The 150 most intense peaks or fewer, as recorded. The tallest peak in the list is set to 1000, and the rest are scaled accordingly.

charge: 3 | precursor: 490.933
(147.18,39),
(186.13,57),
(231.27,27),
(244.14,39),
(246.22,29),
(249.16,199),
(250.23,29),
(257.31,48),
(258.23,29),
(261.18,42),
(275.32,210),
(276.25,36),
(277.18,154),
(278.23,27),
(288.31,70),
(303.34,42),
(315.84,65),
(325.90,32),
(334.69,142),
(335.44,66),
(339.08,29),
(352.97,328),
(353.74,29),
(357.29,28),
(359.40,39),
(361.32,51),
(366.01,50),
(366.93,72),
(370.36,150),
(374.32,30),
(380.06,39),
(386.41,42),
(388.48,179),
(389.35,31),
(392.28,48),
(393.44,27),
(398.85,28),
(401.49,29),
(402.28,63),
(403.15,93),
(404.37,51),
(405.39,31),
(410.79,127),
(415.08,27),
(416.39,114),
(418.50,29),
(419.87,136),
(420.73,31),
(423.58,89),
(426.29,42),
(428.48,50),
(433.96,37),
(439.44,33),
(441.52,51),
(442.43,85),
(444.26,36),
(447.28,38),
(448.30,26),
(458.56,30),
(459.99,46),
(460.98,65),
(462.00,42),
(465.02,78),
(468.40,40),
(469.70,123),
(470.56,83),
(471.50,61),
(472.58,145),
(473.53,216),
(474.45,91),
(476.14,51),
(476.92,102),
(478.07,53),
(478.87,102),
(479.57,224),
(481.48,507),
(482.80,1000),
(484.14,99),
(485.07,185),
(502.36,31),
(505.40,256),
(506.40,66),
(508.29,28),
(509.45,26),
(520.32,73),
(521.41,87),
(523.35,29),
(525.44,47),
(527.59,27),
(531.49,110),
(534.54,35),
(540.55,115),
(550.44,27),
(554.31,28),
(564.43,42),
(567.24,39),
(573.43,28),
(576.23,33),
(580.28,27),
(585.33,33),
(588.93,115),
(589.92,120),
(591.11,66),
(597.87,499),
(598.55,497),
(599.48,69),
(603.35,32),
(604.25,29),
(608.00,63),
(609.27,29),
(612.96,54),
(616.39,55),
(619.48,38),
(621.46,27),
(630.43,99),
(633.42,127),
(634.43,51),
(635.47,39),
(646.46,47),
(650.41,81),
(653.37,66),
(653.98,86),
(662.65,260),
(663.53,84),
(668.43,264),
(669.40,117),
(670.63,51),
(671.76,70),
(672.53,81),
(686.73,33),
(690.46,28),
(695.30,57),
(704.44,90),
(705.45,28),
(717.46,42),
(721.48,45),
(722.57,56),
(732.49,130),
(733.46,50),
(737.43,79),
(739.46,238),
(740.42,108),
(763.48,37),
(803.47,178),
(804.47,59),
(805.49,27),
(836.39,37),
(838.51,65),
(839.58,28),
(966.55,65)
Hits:
1. FEDKIVAYTEKK: 99%
Formula: C68H107N15O21
Calculated mass: 1469.7766 Da
Explained intensity: 31%
Source protein: Protein disulfide-isomerase A3 (Pdia3, P11598)
Location: 215-226
Measured neutral mass: 1469.777 Da
Peak identities:
147.18,y1 +K
275.32,y2 +K
505.40,y4 +TE
668.43,y5 +Y
739.46,y6 +A
370.36,y6^2
838.51,y7 +V
419.87,y7^2
540.55,y9^2 +KI
597.87,y10^2 +D
662.65,y11^2 +E
277.18,b2 +FE
392.28,b3 +D
520.32,b4 +K
633.42,b5 +I
732.49,b6 +V
803.47,b7 +A
966.55,b8 +Y
484.14,b8^2
650.41,y5-H2O
249.16,a2
485.07,prec-H2O^3
506.40,y4 iso1
634.43,b5 iso1
669.40,y5 iso1
733.46,b6 iso1
740.42,y6 iso1
804.47,b7 iso1
839.58,y7 iso1

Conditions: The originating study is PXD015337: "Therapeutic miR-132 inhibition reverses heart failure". Sample from Rattus norvegicus. Experimental condition: material: neonatal rat cardiomyocytes, membrane protein fraction. Enzyme: trypsin. Run on Orbitrap Fusion Lumos. The fragment scans are low resolution (about ±0.5 m/z).